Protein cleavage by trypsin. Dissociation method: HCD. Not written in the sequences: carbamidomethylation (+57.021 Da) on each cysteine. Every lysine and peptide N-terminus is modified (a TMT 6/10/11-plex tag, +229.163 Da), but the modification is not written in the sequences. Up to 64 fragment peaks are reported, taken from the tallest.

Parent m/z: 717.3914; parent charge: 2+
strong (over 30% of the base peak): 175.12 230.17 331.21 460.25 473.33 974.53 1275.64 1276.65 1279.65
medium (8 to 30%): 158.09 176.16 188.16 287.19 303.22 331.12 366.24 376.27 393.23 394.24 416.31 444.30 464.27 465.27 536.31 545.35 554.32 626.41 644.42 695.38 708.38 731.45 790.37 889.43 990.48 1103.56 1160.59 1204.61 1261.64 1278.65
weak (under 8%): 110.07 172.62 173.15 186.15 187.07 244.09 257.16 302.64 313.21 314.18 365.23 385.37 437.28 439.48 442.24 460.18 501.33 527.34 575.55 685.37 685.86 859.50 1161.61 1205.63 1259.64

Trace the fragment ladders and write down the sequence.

The 2+ precursor at m/z 717.3914 corresponds to a neutral mass of 1432.768 Da.

y ions in order from the C-terminus, measured from water plus a proton (19.018):
y1 175.12: +156.10 = R
y 460.25: +285.13 = tentatively E + R, or V + W, order unknown
y 790.37: +330.12 = a stretch that the mass alone does not identify
y 889.43: +99.06 = V
y 990.48: +101.05 = T
Step from the last y ion to MH+: 443.30 = tentatively L/I + T, after taking off the terminal +229.16, order unknown

b series (read from the N-terminus; start 1.007, a proton):
b1 331.21: +330.20 = T with the terminal +229.16
b2 444.30: +113.09 = L/I
b3 545.35: +101.05 = T
b4 644.42: +99.07 = V
b5 731.45: +87.03 = S
b6 859.50: +128.05 = Q
b7 974.53: +115.03 = D
b8 1103.56: +129.03 = E
b9 1160.59: +57.03 = G
Remaining mass between the last b ion and MH+ - H2O: 255.17 = tentatively R + V, order unknown

Across the two ladders, b 1160.59 to the complement of y 175.12: 99.07 = V

matched_peptide = TITVSQDEGVR; calculated_mass = 1432.772 Da. The mass differences alone cannot distinguish L from I.

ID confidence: very high, 99%
Annotated peaks: {"y1-NH3": 158.09, "y1": 175.12, "int. EG": 187.07, "intact tag": 230.17, "int. QD": 244.09, "y2-NH3": 257.16, "a1": 303.22, "y3-NH3": 314.18, "int. SQD": 331.12, "b1": 331.21, "a2": 416.31, "y4-H2O": 442.24, "b2": 444.30, "y4": 460.25, "b3-H2O": 527.34, "b3": 545.35, "b4-H2O": 626.41, "b4": 644.42, "precursor-H2O++": 708.38, "b5": 731.45, "y7": 790.37, "b6": 859.50, "y8": 889.43, "b7": 974.53, "y9": 990.48, "b8": 1103.56, "b9": 1160.59}